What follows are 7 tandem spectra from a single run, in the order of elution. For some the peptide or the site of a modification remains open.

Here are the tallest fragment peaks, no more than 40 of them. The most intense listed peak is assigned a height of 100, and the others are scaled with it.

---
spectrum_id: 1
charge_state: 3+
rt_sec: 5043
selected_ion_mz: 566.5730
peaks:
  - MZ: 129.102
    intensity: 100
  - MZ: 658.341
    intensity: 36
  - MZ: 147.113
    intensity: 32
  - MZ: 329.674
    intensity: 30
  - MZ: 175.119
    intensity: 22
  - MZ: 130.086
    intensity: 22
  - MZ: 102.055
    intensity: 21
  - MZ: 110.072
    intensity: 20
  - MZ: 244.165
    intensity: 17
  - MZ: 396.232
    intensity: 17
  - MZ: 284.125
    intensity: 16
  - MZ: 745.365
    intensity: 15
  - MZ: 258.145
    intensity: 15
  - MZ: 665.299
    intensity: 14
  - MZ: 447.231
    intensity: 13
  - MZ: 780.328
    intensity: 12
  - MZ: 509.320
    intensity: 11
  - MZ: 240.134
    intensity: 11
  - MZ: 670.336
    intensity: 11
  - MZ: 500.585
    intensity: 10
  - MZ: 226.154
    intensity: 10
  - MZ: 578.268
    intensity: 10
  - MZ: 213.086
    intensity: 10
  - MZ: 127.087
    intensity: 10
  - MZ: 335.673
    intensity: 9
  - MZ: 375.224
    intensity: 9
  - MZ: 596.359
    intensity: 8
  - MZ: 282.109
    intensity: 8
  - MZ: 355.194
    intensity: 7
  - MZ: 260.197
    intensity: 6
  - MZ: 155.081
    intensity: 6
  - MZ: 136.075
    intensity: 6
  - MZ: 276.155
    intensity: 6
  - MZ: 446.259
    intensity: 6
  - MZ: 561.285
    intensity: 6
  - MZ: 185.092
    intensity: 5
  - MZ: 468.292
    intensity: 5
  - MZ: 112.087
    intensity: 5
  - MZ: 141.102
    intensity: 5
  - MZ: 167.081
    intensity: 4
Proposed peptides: {"SSGHSSS[Phospho]ELSPDAVEK selected as M+1": "25%", "SSGHSS[Phospho]SELSPDAVEK selected as M+1": "20%", "SSGHS[Phospho]SSELSPDAVEK selected as M+1": "20%", "SS[Phospho]GHSSSELSPDAVEK selected as M+1": "15%"}
Ion assignments (best match): y1 = 147.113, y2 = 276.155, y3 = 375.224, y4 = 446.259, y5 = 561.285, y6 = 658.341, y6++ = 329.674, y7 = 745.365, y1-H2O = 129.102, y1-NH3 = 130.086, y2-H2O = 258.145, int(PDA) = 284.125, imm. E = 102.055, imm. H = 110.072

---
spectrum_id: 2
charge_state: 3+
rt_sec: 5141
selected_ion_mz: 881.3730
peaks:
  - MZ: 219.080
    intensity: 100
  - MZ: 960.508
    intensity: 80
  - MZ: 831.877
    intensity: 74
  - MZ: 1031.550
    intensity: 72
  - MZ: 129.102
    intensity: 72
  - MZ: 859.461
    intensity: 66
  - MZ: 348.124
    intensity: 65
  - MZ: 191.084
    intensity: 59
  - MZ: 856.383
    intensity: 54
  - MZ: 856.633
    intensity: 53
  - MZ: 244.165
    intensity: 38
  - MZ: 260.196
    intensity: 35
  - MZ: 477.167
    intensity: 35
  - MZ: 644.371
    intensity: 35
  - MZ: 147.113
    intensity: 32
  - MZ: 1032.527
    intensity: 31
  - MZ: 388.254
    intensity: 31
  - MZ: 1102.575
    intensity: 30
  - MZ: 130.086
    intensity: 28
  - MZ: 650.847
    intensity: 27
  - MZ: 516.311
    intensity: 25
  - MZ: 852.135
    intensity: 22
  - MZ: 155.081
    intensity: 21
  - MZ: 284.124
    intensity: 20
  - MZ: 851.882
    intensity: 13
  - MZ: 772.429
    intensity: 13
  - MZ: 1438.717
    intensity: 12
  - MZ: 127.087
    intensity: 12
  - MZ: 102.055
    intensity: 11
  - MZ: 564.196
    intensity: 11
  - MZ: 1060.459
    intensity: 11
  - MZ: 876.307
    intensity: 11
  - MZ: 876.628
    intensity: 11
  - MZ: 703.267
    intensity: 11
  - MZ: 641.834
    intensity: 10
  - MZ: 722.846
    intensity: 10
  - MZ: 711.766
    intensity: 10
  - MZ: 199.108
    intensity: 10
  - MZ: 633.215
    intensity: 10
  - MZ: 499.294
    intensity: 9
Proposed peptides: {"M[Oxidation]AEESSSSSSSSS[Phospho]PTAATSQQQQLK selected as M+2": "30%", "M[Oxidation]AEESSSSSSSS[Phospho]SPTAATSQQQQLK selected as M+2": "15%", "M[Oxidation]AEESSSSSSS[Phospho]SSPTAATSQQQQLK selected as M+2": "10%", "M[Oxidation]AEESSSS[Phospho]SSSSSPTAATSQQQQLK selected as M+2": "10%"}
Ion assignments (best match): y1 = 147.113, y2 = 260.196, y3 = 388.254, y4 = 516.311, y5 = 644.371, y6 = 772.429, y7 = 859.461, y8 = 960.508, y9 = 1031.550, y10 = 1102.575, y12++ = 650.847, b2 = 219.080, b3 = 348.124, b4 = 477.167, b5 = 564.196, y1-H2O = 129.102, y1-NH3 = 130.086, y12-H2O++ = 641.834, y16-NH3++ = 856.383, b2-CH4SO = 155.081, b3-CH4SO = 284.124, b6-H2O = 633.215, a2 = 191.084, int(PT) = 199.108, imm. E = 102.055

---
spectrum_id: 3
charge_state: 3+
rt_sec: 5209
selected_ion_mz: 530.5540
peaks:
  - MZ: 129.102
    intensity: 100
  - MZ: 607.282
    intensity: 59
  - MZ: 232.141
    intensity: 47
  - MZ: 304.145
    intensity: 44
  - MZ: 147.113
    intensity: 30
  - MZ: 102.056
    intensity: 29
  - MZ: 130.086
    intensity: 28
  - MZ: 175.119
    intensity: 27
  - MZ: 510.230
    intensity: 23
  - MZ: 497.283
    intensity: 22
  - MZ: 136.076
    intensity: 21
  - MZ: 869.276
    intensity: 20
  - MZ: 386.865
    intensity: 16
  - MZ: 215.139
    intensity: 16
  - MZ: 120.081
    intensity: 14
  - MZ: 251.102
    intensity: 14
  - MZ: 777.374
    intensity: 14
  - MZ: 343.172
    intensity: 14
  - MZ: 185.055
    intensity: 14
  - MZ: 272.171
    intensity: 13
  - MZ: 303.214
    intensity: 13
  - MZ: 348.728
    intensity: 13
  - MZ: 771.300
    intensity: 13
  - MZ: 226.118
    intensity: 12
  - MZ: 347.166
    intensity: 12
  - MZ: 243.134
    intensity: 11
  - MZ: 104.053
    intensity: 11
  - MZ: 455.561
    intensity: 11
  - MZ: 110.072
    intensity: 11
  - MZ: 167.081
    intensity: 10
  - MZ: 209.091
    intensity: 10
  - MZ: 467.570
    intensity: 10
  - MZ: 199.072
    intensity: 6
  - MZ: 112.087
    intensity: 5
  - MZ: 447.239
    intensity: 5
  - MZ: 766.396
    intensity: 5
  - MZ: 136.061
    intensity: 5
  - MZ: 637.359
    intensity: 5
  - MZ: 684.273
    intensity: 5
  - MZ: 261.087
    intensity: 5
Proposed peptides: {"DNGS[Phospho]RSGDLPYDGR selected as M+1": "55%", "DNGSRS[Phospho]GDLPYDGR selected as M+1": "35%"}
Ion assignments (best match): y1 = 175.119, y2 = 232.141, y3 = 347.166, y4 = 510.230, y5 = 607.282, y5++ = 304.145, b8 = 869.276, b8-H3PO4 = 771.300, imm. R-NH3 = 112.087, imm. Y = 136.076

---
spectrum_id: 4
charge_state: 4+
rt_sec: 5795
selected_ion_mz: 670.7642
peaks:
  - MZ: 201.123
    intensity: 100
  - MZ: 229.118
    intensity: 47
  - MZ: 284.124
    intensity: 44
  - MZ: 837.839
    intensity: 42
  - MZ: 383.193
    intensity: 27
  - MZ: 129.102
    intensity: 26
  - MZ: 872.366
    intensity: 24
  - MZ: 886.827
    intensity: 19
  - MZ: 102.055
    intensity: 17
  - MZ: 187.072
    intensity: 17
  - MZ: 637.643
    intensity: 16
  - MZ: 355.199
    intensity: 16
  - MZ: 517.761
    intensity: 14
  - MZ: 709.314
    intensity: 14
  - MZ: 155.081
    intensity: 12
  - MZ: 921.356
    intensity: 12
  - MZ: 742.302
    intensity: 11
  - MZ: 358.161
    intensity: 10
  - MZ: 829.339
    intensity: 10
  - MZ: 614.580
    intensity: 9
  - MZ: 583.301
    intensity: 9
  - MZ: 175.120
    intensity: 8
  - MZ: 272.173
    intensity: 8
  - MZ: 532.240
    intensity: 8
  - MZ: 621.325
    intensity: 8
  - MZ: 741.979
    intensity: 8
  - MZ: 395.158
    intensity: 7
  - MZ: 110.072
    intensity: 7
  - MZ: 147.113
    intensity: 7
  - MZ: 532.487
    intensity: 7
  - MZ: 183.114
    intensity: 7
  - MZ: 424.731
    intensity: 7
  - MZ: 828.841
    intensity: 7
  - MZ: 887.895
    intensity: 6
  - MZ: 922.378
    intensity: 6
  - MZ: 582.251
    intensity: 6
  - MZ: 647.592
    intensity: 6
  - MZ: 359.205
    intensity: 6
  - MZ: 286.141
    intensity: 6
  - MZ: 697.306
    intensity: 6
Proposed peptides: {"DLEPGEVPS[Phospho]DS[Phospho]DEDGEHKSHSPR selected as M+1": "90%"}
Ion assignments: y1 = 175.120, y2 = 272.173, y3 = 359.205, y5 = 583.301, y7++ = 424.731, y9++ = 517.761, y12++ = 697.306, b2 = 229.118, b3 = 358.161, y16-H3PO4++ = 921.356, a2 = 201.123, int(EPG) = 284.124, int(GEV) = 286.141, int(PGEV) = 383.193, imm. E = 102.055, imm. H = 110.072

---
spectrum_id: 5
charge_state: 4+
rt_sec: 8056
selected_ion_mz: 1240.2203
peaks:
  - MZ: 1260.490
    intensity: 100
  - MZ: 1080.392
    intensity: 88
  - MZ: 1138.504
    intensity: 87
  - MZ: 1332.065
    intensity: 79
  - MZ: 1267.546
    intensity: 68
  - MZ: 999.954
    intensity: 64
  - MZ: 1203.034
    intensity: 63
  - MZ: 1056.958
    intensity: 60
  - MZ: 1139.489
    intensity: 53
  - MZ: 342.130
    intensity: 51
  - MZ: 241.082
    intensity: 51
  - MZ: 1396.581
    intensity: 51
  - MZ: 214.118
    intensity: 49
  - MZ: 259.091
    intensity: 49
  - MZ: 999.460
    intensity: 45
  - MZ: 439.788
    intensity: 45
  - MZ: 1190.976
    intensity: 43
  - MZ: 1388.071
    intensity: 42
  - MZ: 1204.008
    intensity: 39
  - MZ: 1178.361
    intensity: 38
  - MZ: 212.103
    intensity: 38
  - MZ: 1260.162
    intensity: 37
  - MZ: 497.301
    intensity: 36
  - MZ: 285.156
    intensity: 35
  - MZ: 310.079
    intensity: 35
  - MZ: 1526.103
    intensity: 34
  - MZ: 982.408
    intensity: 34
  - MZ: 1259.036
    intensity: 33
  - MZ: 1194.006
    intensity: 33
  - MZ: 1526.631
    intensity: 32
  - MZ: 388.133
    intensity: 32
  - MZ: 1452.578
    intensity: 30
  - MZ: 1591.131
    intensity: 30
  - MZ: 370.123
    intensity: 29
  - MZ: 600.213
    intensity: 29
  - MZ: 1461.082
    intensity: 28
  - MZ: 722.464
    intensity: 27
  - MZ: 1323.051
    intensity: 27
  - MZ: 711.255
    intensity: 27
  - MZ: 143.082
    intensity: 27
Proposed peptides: {"S[Phospho]AAGS[Phospho]EKEEEPEDEEEEEEEEEYDEEEEEEDDDRPPKKPR selected as M+2": "90%"}
Ion assignments: y6 = 722.464, y7++ = 439.788, y8++ = 497.301, y16++ = 999.460, y17++ = 1056.958, y18++ = 1138.504, y19++ = 1203.034, y20++ = 1267.546, y21++ = 1332.065, y22++ = 1396.581, y23++ = 1461.082, y30+++ = 1260.162, b3 = 310.079, b10 = 1178.361, y19-H2O++ = 1194.006, y20-NH3++ = 1259.036, y21-H2O++ = 1323.051, y22-NH3++ = 1388.071, y23-NH3++ = 1452.578, b3-H3PO4 = 212.103, b10-H3PO4 = 1080.392, b13-H3PO4++ = 711.255, int(AA) = 143.082, int(EE-H2O) = 241.082, int(EE) = 259.091, int(PED) = 342.130, int(EEE-H2O) = 370.123, int(EEE) = 388.133, int(PEDEE) = 600.213, y16++ M+1 = 999.954, y30+++ M+1 = 1260.490

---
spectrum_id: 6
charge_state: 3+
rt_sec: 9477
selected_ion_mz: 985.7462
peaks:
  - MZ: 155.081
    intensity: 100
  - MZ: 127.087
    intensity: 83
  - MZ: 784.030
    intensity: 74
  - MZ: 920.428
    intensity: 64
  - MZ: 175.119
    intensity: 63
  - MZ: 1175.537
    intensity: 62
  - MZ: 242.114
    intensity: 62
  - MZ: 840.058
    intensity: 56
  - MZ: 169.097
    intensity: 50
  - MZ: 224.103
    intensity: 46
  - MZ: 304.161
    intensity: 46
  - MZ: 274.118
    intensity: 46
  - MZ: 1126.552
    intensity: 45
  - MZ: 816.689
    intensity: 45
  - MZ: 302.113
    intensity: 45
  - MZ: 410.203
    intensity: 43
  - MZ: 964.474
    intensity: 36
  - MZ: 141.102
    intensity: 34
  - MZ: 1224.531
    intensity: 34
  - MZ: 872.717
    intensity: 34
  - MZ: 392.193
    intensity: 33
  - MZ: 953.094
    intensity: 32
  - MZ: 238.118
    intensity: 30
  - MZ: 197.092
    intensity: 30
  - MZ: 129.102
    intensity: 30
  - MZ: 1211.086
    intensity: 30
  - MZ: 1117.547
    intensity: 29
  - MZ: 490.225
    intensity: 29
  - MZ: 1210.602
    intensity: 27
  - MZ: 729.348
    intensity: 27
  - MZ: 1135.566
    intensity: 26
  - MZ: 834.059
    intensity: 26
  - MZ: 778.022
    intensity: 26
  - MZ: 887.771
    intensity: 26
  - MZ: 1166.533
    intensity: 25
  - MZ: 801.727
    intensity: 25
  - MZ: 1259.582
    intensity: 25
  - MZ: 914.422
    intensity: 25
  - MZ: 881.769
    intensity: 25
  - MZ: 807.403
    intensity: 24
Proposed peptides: {"GPSPAPASSPKREVLY[Phospho]DS[Phospho]EGLS[Phospho]GEER": "35%", "GPSPAPASS[Phospho]PKREVLYDS[Phospho]EGLS[Phospho]GEER": "25%", "GPSPAPASS[Phospho]PKREVLY[Phospho]DSEGLS[Phospho]GEER": "10%"}
Ion assignments (best match): y1 = 175.119, y2 = 304.161, y4 = 490.225, b2 = 155.081, b3 = 242.114, b5 = 410.203, y7-H3PO4 = 729.348, y21-H3PO4++ = 1224.531, b3-H2O = 224.103, b5-H2O = 392.193, a2 = 127.087, p-H3PO4+++ = 953.094

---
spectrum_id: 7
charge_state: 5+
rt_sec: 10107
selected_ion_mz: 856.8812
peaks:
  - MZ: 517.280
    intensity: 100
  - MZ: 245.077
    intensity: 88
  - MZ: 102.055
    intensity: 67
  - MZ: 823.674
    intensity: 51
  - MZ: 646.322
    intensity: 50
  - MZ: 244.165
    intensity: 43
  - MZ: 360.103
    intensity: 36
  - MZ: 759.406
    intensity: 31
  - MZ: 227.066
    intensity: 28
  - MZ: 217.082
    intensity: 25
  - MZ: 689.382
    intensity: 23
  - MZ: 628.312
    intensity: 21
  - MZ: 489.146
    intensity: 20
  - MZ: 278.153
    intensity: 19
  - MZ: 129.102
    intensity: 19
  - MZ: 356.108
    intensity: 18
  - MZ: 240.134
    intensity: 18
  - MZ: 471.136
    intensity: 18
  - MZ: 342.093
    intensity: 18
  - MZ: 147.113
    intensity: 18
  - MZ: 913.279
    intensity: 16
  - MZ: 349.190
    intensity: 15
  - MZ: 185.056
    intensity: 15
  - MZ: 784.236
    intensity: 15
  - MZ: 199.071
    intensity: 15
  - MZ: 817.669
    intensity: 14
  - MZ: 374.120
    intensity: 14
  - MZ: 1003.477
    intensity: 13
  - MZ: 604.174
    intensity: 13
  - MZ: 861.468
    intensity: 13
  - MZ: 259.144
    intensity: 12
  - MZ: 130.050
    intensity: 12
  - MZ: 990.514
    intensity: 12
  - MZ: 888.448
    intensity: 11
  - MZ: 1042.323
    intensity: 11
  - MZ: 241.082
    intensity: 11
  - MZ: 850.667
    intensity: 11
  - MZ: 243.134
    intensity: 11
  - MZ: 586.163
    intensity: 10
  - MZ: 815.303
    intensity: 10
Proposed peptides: {"KEDS[Phospho]DEEEDDDS[Phospho]EEDEEDDEDEDEDEDEIEPAAMK selected as M+1": "90%"}
Ion assignments: y1 = 147.113, y2 = 278.153, y3 = 349.190, y5 = 517.280, y5++ = 259.144, y6 = 646.322, y7 = 759.406, y8 = 888.448, y9 = 1003.477, b6 = 784.236, b7 = 913.279, b8 = 1042.323, y1-H2O = 129.102, y6-H2O = 628.312, b2-H2O = 240.134, b7-H3PO4 = 815.303, int(EDD-H2O) = 342.093, int(DEE-H2O) = 356.108, int(EDD) = 360.103, int(DEE) = 374.120, int(EEDD) = 489.146, imm. E = 102.055

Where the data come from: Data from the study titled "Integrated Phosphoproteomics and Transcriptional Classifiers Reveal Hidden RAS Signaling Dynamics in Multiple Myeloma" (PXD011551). The sample was prepared from Homo sapiens. Phosphoproteomics of human multiple myeloma cell lines to study RAS-related signaling. Here two lines, MM.1S and AMO-1, are profiled in three biological replicates each, label-free. Cells lysed in guanidine HCl, trypsin digested, desalted on C18, phosphopeptides enriched by Fe3+-IMAC; nanoLC 3.5 h gradient on C18, Q Exactive Plus, data-dependent HCD, label-free. Sample conditions: health: multiple myeloma; strain: MM.1S; extract: phosphopeptide enrichment (Fe3+-IMAC). The enzyme used for digestion was trypsin. Instrument = Q Exactive Plus; fragmentation = HCD.